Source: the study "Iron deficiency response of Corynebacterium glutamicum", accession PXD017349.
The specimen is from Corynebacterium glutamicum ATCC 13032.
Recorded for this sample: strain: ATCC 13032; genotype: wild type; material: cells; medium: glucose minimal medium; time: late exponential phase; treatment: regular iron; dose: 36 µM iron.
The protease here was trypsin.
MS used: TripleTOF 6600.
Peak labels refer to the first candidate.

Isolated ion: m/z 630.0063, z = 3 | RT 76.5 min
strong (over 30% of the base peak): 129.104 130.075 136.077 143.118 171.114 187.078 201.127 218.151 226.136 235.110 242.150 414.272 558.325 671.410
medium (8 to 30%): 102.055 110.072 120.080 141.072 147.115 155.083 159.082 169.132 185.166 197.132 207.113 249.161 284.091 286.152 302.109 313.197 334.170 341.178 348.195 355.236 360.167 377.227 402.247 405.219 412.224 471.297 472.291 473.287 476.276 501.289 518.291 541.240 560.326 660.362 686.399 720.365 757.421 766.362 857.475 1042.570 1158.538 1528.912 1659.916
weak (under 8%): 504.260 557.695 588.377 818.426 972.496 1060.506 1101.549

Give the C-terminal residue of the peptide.
K = lysine.

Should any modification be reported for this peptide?
No reportable modification.

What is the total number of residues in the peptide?
Residues: 19.

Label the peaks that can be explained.
143.118 [a2] | 558.325 [y6] | 242.150 [b3] | 136.077 [immonium Y] | 171.114 [b2] | 414.272 [y4] | 671.410 [y7] | 201.127 [y2-NH3] | 129.104 [y1-H2O] | 218.151 [y2] | 235.110 [int(AY)] | 102.055 [immonium E] | 405.219 [b4] | 155.083 [int(GP)] | 471.297 [y5] | 207.113 [int(AY-CO)] | 348.195 [int(LAY)] | 518.291 [b5] | 147.115 [y1] | 857.475 [y9] | 972.496 [y10] | 1101.549 [y11]

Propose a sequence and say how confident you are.
1) GLAYILVGEDGELSGPVAK 0.99

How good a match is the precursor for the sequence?
A theoretical m/z of 630.0069 puts the error at -1.0 ppm.

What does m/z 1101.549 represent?
For m/z 1101.549, the assignment is y11: the last 11 residues (EDGELSGPVAK), charge 1+.

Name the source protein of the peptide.
Aspartate--tRNA(Asp/Asn) ligase (aspS, Q8NQ19), residues 346 to 364.